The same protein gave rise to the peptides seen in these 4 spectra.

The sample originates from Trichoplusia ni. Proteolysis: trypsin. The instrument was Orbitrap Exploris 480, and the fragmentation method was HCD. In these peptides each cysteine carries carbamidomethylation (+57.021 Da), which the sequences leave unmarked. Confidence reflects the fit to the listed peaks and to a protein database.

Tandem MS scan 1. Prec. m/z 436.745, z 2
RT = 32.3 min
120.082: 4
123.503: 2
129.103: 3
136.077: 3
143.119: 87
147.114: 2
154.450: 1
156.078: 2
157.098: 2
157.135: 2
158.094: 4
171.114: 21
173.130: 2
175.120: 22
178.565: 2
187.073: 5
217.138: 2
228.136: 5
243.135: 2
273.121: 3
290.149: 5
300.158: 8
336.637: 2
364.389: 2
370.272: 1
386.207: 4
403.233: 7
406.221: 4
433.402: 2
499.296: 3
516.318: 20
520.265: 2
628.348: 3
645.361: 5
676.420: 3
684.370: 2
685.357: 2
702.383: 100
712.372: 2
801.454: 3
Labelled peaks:
int. VG-CO	129.10
a2	143.12
int. VG	157.10
y1-NH3	158.09
b2	171.11
y1	175.12
int. GE	187.07
b3	228.14
int. EL	243.14
y2-NH3	273.12
y2	290.15
int. GEL	300.16
y3-NH3	386.21
y3	403.23
y4-NH3	499.30
y4	516.32
y5	645.36
y6-H2O	684.37
y6-NH3	685.36
y6	702.38
y7	801.45
Call: AVGELLDR 0.99

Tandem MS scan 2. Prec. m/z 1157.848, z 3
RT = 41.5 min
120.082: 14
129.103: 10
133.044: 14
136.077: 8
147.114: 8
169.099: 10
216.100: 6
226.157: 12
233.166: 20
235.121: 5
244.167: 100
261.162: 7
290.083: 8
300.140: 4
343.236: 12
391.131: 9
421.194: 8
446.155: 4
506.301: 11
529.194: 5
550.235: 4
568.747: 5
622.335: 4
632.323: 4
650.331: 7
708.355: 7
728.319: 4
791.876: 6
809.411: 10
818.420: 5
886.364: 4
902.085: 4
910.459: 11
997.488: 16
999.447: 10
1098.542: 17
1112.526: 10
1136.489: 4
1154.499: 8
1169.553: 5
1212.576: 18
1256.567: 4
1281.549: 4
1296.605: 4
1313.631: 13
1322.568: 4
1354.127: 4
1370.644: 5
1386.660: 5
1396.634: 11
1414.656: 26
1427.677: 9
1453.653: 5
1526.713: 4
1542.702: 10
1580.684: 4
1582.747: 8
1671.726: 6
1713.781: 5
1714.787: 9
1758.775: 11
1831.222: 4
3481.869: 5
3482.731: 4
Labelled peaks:
imm F	120.08
y1-H2O	129.10
imm C(cam)	133.04
imm Y	136.08
y1	147.11
int. PA	169.10
int. TN	216.10
y2-H2O	226.16
a2	233.17
int. PH	235.12
y2	244.17
b2	261.16
int. CE	290.08
int. PAM	300.14
y3	343.24
int. CET	391.13
b3	421.19
int. SEDN	446.16
y4	506.30
b4	550.24
y6	708.36
b15 2+	791.88
y7	809.41
y8	910.46
y9	997.49
b8	999.45
y10	1098.54
b9	1112.53
b10	1169.55
y11	1212.58
b11	1256.57
b24 2+	1281.55
y12-NH3	1296.61
y12	1313.63
y26 2+	1354.13
a13	1386.66
b13-H2O	1396.63
b13	1414.66
y13	1427.68
y14	1542.70
b15	1582.75
y15	1671.73
b16	1713.78
b16 M+1	1714.79
y16	1758.78
Call: LFCETNPHLGSGTPAMSEDNTNTSTTSDYVPK 0.99

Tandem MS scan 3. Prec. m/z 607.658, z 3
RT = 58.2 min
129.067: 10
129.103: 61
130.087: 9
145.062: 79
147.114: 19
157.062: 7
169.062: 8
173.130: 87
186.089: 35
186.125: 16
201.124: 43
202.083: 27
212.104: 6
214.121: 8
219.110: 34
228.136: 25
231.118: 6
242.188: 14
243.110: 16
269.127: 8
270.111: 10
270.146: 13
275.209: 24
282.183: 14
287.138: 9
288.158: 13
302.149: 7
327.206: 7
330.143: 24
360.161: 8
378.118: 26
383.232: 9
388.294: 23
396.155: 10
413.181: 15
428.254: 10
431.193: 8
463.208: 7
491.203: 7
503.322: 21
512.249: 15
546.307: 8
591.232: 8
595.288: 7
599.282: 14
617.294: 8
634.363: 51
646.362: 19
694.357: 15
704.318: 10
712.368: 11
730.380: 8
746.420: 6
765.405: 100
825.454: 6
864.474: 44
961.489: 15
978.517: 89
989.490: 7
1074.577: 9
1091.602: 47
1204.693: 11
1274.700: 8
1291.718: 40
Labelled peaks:
y1-H2O	129.10
y1-NH3	130.09
b2	145.06
y1	147.11
int. TV-CO	173.13
int. GQ	186.09
int. NV-CO	186.13
int. TV	201.12
b3	202.08
int. NV	214.12
int. LN	228.14
int. VM	231.12
int. LK	242.19
int. GGQ	243.11
int. GQT-H2O	269.13
int. TVS-H2O	270.15
y2	275.21
int. GQT	287.14
int. TVS	288.16
a4	302.15
int. LNV	327.21
b4	330.14
int. MDL	360.16
int. MMD	378.12
y3	388.29
b5-H2O	413.18
int. SLLN	428.25
b5	431.19
int. MMDL	491.20
y4	503.32
b6-H2O	512.25
y9 2+	546.31
b7-H2O	599.28
b7	617.29
y5	634.36
y11 2+	646.36
b8-H2O	712.37
b8	730.38
y13 2+	746.42
y6	765.41
b9-H2O	825.45
y7	864.47
y8-NH3	961.49
y8	978.52
y9-NH3	1074.58
y9	1091.60
y10	1204.69
y11-NH3	1274.70
y11	1291.72
Call: SGGQTVSLLNVMMDLKK 0.99

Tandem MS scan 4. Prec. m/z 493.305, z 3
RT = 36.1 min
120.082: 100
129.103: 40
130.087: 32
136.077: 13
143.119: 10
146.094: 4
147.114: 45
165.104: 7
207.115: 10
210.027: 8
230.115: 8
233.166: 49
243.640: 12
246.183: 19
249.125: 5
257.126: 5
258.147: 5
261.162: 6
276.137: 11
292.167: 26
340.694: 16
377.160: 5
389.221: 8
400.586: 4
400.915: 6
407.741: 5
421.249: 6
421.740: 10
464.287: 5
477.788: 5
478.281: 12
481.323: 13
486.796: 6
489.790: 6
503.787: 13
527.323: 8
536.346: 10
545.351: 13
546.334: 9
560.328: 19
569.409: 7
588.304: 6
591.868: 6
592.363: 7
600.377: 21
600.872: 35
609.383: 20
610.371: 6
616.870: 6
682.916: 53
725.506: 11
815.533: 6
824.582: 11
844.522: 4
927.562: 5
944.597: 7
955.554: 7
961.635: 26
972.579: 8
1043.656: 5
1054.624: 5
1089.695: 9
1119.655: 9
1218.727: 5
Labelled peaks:
imm F	120.08
y1-H2O	129.10
y1-NH3	130.09
y1	147.11
a2	233.17
y2	246.18
int. QQ	257.13
b2	261.16
int. FQ	276.14
b3	389.22
y8 2+	481.32
b8 2+	503.79
y9 2+	545.35
b9 2+	560.33
y5	569.41
y10-NH3 2+	600.87
y10 2+	609.38
b10 2+	616.87
y11 2+	682.92
y6	725.51
y7	824.58
y8	961.64
y9	1089.70
b9	1119.66
Call: LFQQHVRPLLVK 0.99

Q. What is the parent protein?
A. Chromodomain-helicase-DNA-binding protein Mi-2 homolog isoform X1 (LOC113504594, A0A7E5WPT3).